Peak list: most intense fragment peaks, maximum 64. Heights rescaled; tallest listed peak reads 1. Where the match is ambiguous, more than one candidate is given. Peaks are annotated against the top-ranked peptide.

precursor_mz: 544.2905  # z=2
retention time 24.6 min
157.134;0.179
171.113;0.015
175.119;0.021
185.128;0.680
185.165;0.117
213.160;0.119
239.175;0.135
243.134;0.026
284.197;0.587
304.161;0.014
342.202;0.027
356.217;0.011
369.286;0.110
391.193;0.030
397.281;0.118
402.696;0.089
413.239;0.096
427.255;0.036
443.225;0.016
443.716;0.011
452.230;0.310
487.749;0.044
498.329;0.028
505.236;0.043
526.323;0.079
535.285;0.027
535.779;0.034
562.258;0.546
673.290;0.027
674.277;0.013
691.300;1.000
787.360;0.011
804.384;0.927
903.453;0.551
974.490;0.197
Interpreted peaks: y1 +R (175.119), y2 +E (304.161), y3 +S (391.193), y4 +N (505.236), y5 +G (562.258), y6 +E (691.300), y7 +I (804.384), y7(2+) (402.696), y8 +V (903.453), y8(2+) (452.230), y9 +A (974.490), y9(2+) (487.749), b2 +IA (185.128), b3 +V (284.197), b4 +I (397.281), b5 +E (526.323), y6-H2O (673.290), y6-NH3 (674.277), y7-NH3 (787.360), y8-H2O(2+) (443.225), y8-NH3(2+) (443.716), a2 (157.134), a4 (369.286), a5 (498.329), prec-H2O(2+) (535.285), prec-NH3(2+) (535.779), internal AV (171.113), internal VI-CO (185.165), internal VI (213.160), internal IE (243.134), internal VIE (342.202), internal AVIE (413.239)
Best match: IAVIEGNSER
P(correct): 99%
Modifications: none
Molecular formula: C45H78N14O17
Calculated monoisotopic mass: 1086.5669 Da
Precursor mass error: -0.5 ppm
Intensity explained: 97%

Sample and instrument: Experimental condition: run type: standard. Fragmentation = HCD. Sample: chemically synthesised peptides.